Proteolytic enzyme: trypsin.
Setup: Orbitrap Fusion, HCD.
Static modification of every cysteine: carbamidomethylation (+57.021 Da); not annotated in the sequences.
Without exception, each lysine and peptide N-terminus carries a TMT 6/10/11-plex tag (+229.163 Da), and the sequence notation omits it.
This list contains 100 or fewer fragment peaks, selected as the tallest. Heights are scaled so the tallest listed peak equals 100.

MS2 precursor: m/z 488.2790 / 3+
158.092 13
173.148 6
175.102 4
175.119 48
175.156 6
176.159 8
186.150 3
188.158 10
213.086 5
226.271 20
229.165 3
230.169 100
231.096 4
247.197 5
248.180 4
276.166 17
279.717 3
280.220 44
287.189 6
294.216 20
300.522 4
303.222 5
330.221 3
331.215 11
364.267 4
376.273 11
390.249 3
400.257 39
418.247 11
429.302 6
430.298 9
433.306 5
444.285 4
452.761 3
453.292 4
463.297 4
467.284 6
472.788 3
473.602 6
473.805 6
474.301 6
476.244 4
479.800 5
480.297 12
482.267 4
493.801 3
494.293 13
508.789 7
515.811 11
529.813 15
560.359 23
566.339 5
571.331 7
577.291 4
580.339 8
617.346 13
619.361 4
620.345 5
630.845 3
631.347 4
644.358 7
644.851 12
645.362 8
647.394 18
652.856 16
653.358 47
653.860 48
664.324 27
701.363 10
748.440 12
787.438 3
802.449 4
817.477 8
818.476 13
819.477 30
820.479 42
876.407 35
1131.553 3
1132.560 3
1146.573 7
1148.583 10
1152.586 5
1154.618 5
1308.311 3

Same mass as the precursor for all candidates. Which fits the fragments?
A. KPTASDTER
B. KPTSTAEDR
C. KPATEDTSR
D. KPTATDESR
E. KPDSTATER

Option: E; peptide: KPDSTATER. Matches among the b and y ions: 6 for A, 4 for B, 4 for C, 4 for D and 11 for E.

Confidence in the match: 0.99
Peak assignments:
  158.092 y1-NH3
  175.119 y1
  230.169 whole tag
  294.216 b1++
  400.257 b3++
  476.244 y4
  482.267 prec-H2O+++
  494.293 b5++
  529.813 b6++
  571.331 b7-H2O++
  577.291 y5
  580.339 b7++
  644.851 b8++
  664.324 y6
  876.407 y8